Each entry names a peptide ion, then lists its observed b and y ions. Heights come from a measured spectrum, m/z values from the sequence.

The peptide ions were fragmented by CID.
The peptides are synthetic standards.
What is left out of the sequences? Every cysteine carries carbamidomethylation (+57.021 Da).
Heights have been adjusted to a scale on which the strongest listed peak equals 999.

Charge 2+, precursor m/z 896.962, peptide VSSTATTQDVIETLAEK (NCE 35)
1693.849  2 y16
1646.812  28 b16
1606.817  18 y15
1519.785  32 y14
1517.769  42 b15
1446.732  70 b14
1418.737  287 y13
1347.700  999 y12
1333.648  64 b13
1246.652  830 y11
1232.600  142 b12
1145.605  638 y10
1103.558  167 b11
1017.546  719 y9
990.474  118 b10
902.519  97 y8
847.428  78 y16^2
803.912  704 y15^2
803.451  704 y7
776.378  158 b8
760.396  128 y14^2
709.872  29 y13^2
690.367  600 y6
674.354  25 y12^2
648.320  31 b7
623.830  19 y11^2
573.306  4 y10^2
561.324  313 y5
547.272  58 b6
509.277  11 y9^2
460.277  166 y4
446.225  141 b5
375.187  32 b4
347.193  212 y3
276.155  30 y2
274.140  6 b3

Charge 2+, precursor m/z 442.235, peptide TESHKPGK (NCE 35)
782.416  57 y7
737.358  44 b7
653.373  999 y6
583.283  259 b5
566.341  262 y5
455.188  107 b4
429.282  133 y4
391.711  173 y7^2
369.182  40 b7^2
327.190  901 y6^2
318.130  402 b3
301.187  446 y3
292.145  52 b5^2
231.098  441 b2
228.098  15 b4^2
204.134  54 y2
147.113  42 y1

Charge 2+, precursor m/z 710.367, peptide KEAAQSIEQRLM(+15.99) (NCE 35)
1291.631  295 y11
1254.680  46 b11
1162.589  499 y10
1141.596  76 b10
1091.551  271 y9
1020.514  371 y8
985.495  130 b9
892.456  999 y7
857.436  411 b8
805.424  378 y6
728.394  166 b7
692.340  888 y5
646.319  148 y11^2
627.844  798 b11^2
615.310  90 b6
581.798  8 y10^2
571.302  264 b10^2
563.297  779 y4
546.279  69 y9^2
528.278  158 b5
493.251  75 b9^2
435.238  172 y3
429.222  7 b8^2
403.215  2 y6^2
400.219  129 b4
329.182  97 b3
308.158  2 b6^2
279.137  62 y2
258.145  88 b2

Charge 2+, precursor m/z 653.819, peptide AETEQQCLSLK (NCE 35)
1160.525  92 b10
1106.551  252 y9
1047.441  72 b9
1005.503  151 y8
960.409  244 b8
876.461  302 y7
847.325  47 b7
748.402  301 y6
687.294  100 b6
620.344  233 y5
618.300  20 y10^2
559.236  78 b5
553.779  999 y9^2
503.255  16 y8^2
460.313  87 y4
438.734  39 y7^2
431.177  44 b4
347.229  321 y3
302.135  49 b3
260.197  55 y2
201.087  40 b2

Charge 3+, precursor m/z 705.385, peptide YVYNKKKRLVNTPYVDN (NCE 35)
1507.874  1 b12
1292.784  1 b10
1193.715  1 b9
1190.616  1 y10
1034.515  2 y9
991.547  642 b16^2
976.042  4 y16^2
934.033  999 b15^2
926.507  96 y15^2
921.431  11 y8
884.499  406 b14^2
844.976  7 y14^2
822.363  10 y7
802.967  44 b13^2
796.435  6 b6
787.954  7 y13^2
754.441  182 b12^2
668.340  27 b5
646.896  38 b10^2
607.272  64 y5
597.361  13 b9^2
595.812  7 y10^2
540.245  9 b4
510.219  6 y4
462.769  8 b7^2
426.202  6 b3
347.156  19 y3
334.674  1 b5^2
263.139  19 b2
248.088  48 y2

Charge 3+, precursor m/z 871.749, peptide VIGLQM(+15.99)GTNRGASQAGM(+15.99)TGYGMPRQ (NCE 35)
1704.816  3 b17
1557.780  14 b16
1527.668  3 y15
1500.759  64 b15
1470.646  4 y14
1429.722  52 b14
1399.609  47 y13
1312.577  30 y12
1301.663  49 b13
1257.586  5 y24^2
1234.086  119 b24^2
1214.631  127 b12
1201.044  885 y23^2
1184.519  174 y11
1172.533  27 y22^2
1156.035  9 b23^2
1143.594  15 b11
1115.991  508 y21^2
1113.482  300 y10
1107.509  999 b22^2
1086.572  56 b10
1056.460  69 y9
1051.962  336 y20^2
1041.988  174 b21^2
1013.478  134 b20^2
978.444  267 y19^2
949.933  67 y18^2
931.946  66 b19^2
930.471  20 b9
909.425  218 y8
903.435  93 b18^2
899.410  83 y17^2
852.911  163 b17^2
842.388  99 y16^2
816.428  37 b8
808.377  335 y7
779.394  103 b16^2
764.338  38 y15^2
751.356  454 y6
750.883  454 b15^2
735.827  21 y14^2
715.381  113 b7
715.364  113 b14^2
700.308  106 y13^2
658.359  51 b6
656.792  38 y12^2
651.335  24 b13^2
607.819  57 b12^2
592.763  28 y11^2
588.292  346 y5
572.301  9 b11^2
557.244  22 y10^2
543.790  22 b10^2
531.271  111 y4
511.324  33 b5
455.216  8 y8^2
400.230  472 y3
383.265  51 b4
376.181  3 y6^2
303.178  6 y2
270.181  19 b3
266.139  1 y4^2

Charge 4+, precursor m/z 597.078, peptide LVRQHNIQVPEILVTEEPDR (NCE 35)
1106.092  1 b19^2
1088.632  11 b9
1087.072  1 y18^2
1071.568  1 y9
1048.579  1 b18^2
1000.052  7 b17^2
989.564  2 b8
958.484  9 y8
944.992  1 y16^2
935.531  61 b16^2
876.462  4 y15^2
871.010  105 b15^2
845.400  126 y7
820.486  620 b14^2
819.441  3 y14^2
770.952  999 b13^2
762.899  1 y13^2
748.421  51 b6
746.332  494 y6
737.730  14 b19^3
714.410  636 b12^2
698.870  10 y12^2
673.016  29 y17^3
667.037  251 b17^3
657.867  117 b11^2
649.335  12 y11^2
645.284  280 y5
634.378  14 b5
624.023  70 b16^3
581.009  180 b15^3
544.820  88 b9^2
536.288  20 y9^2
516.241  337 y4
497.319  5 b4
495.286  38 b8^2
479.746  36 y8^2
476.609  80 b12^3
438.914  5 b11^3
431.256  67 b7^2
423.204  150 y7^2
395.900  3 b10^3
387.199  298 y3
374.714  106 b6^2
373.669  149 y6^2
369.261  6 b3
363.549  3 b9^3
330.526  3 b8^3
323.146  15 y5^2
317.693  3 b5^2
290.146  8 y2
287.840  2 b7^3
258.624  3 y4^2
249.163  2 b4^2
213.160  12 b2
212.131  2 b5^3
194.103  9 y3^2
185.134  7 b3^2
175.119  11 y1

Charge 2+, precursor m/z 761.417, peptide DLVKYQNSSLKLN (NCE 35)
1389.774  12 b12
1293.716  24 y11
1276.690  199 b11
1194.648  160 y10
1148.595  492 b10
1066.553  516 y9
1035.510  97 b9
948.479  65 b8
903.489  140 y8
861.446  108 b7
775.431  124 y7
747.404  144 b6
703.904  336 y12^2
695.390  999 b12^2
661.388  111 y6
647.362  216 y11^2
638.848  208 b11^2
619.345  166 b5
597.828  214 y10^2
574.356  70 y5
518.259  22 b9^2
487.324  60 y4
474.743  15 b8^2
456.282  45 b4
452.248  11 y8^2
431.227  6 b7^2
388.219  4 y7^2
374.240  165 y3
374.205  165 b6^2
331.198  3 y6^2
328.187  125 b3
246.145  48 y2
229.118  106 b2